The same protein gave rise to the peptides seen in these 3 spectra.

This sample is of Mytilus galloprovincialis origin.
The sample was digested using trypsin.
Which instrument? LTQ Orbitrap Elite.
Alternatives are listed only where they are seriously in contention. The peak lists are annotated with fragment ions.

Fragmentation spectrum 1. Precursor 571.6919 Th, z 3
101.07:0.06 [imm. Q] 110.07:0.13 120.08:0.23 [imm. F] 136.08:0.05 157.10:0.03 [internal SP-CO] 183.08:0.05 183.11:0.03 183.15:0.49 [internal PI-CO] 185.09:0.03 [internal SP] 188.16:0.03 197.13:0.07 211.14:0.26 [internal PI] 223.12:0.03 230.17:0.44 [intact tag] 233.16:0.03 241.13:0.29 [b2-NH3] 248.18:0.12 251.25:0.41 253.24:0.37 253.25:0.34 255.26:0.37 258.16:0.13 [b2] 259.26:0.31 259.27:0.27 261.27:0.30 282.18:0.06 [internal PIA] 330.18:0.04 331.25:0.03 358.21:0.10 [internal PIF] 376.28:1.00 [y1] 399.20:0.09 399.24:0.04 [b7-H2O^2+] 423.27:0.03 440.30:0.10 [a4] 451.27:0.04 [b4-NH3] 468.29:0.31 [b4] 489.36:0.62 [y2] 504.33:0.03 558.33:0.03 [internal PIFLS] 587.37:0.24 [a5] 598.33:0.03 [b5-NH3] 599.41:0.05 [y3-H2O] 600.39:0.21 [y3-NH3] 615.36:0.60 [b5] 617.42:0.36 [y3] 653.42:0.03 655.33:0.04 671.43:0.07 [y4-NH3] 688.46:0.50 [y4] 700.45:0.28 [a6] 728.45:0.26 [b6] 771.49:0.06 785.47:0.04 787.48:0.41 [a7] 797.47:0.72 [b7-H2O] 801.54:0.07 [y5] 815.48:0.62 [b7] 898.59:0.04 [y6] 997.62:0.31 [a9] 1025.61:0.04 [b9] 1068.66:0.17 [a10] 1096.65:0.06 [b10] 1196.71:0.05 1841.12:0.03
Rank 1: TRPIFLSPIAQLK(tmt)
ID confidence: 99%

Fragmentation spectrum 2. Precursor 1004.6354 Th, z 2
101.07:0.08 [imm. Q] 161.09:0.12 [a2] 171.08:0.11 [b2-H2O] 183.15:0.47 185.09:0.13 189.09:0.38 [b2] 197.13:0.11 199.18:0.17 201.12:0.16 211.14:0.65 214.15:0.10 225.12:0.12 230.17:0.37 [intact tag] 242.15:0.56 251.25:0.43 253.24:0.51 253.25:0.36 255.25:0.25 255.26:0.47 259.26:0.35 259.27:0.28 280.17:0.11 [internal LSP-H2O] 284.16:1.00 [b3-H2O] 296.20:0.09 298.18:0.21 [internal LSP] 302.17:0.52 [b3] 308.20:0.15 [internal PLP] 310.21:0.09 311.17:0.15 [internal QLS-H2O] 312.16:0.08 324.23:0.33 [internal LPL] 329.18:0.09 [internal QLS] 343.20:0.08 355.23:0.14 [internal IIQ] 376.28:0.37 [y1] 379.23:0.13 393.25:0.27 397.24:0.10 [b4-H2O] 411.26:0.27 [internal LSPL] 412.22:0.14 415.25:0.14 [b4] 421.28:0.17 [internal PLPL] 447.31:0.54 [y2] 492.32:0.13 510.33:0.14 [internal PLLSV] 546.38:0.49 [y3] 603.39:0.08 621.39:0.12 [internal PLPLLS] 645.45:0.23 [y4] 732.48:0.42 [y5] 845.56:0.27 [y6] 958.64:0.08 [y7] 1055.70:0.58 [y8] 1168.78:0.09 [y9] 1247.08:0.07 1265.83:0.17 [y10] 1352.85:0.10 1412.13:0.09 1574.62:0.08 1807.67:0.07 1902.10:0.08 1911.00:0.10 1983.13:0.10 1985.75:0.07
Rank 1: TSIIQLSPLPLLSVVAK(tmt)
ID confidence: 98%

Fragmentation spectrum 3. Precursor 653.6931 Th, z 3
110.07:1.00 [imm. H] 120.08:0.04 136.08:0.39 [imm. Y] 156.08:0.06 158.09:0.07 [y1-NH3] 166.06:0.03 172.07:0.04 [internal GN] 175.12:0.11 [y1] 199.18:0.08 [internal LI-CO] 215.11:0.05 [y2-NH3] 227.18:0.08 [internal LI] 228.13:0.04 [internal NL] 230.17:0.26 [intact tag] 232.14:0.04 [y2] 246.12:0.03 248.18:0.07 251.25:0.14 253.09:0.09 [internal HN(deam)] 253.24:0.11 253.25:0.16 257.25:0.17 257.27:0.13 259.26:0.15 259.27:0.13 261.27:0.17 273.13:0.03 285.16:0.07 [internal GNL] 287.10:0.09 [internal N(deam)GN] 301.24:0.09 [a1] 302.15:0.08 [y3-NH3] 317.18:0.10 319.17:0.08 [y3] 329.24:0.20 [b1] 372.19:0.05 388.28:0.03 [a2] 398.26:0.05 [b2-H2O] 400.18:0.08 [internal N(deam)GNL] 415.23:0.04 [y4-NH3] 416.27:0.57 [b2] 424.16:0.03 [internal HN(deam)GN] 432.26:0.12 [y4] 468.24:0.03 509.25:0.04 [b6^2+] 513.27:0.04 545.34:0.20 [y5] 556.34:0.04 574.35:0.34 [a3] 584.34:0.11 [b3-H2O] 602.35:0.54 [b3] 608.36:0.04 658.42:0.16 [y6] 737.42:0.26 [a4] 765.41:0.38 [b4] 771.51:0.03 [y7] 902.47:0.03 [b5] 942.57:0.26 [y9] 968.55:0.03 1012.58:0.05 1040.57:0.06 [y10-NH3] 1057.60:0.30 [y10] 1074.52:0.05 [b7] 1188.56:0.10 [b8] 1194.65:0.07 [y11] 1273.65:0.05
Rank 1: (tmt)-VSWYHN(deam)GNLIILSGR
ID confidence: 99%

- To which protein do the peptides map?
  Obscurin-RhoGEF (MGAL_10B050380, A0A8B6D3Z8).